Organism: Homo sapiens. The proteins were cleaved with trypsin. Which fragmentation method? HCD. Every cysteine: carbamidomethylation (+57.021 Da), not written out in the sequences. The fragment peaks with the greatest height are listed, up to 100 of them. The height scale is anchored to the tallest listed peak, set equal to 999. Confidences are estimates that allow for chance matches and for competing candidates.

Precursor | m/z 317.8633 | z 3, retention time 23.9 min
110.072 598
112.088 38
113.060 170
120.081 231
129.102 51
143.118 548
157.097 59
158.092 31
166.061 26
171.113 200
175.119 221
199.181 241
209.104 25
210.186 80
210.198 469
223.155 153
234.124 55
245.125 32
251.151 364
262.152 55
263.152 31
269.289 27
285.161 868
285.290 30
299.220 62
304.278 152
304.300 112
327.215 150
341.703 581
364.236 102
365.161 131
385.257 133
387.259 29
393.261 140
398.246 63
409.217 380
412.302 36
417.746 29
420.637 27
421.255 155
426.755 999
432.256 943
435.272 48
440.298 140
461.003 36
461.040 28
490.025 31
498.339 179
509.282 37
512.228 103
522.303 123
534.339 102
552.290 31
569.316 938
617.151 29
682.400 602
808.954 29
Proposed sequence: VGILHLGSR
Estimated confidence: 99%
Theoretical neutral mass: 950.5661 Da | Mass error: +2.0 ppm | Share of listed intensity explained: 68% | Organism: Homo sapiens | Observed mass: 950.568 Da | Residues the ladder does not order: L6-G7
Peaks accounted for:
426.755	y8^2+
432.256	y4
569.316	y5
285.161	y5^2+
682.400	y6
110.072	immonium H
341.703	y6^2+
143.118	internal GI-28
251.151	internal LH
175.119	y1
171.113	internal GI
421.255	internal GILH
223.155	internal LH-28
364.236	internal ILH
398.246	y7^2+
157.097	b2
262.152	y2
129.102	a2
112.088	immonium R-17
245.125	y2-17
552.290	y5-17
158.092	y1-17